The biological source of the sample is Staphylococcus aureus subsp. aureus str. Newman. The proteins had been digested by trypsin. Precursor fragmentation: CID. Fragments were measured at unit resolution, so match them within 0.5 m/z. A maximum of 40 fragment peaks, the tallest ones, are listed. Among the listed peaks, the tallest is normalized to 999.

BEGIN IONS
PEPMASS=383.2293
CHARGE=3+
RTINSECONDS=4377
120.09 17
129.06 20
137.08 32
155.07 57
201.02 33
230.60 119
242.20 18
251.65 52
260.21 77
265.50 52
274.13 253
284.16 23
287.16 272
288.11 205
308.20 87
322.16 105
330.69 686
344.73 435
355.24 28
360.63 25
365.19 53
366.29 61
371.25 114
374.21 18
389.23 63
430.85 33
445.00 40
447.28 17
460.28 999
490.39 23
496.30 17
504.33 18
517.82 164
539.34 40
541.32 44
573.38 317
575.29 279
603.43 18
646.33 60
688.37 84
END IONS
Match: IKDAFLAELK
ID confidence: near certain
Other candidates: none close
Modifications: none
Chemical formula: C54H90N12O15
Calculated mass: 1146.6649 Da
Error: +1.1 ppm
Cleavages seen: 6 of 9
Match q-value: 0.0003
From protein: Putative aldehyde dehydrogenase (SAV2122, Q99SD6)
Observed mass: 1146.666 Da
Order not fixed by the main ion series: K2-A4, L9-K10
Marked peaks: 120.09 imm(F), 129.06 y1-H2O, 230.60 y4++, 260.21 y2, 287.16 y5++, 344.73 b6++, 360.63 y6++, 371.25 y3-H2O or b7-H2O++, 389.23 y3, 460.28 y4, 517.82 y9++, 573.38 y5, 575.29 b5, 688.37 b6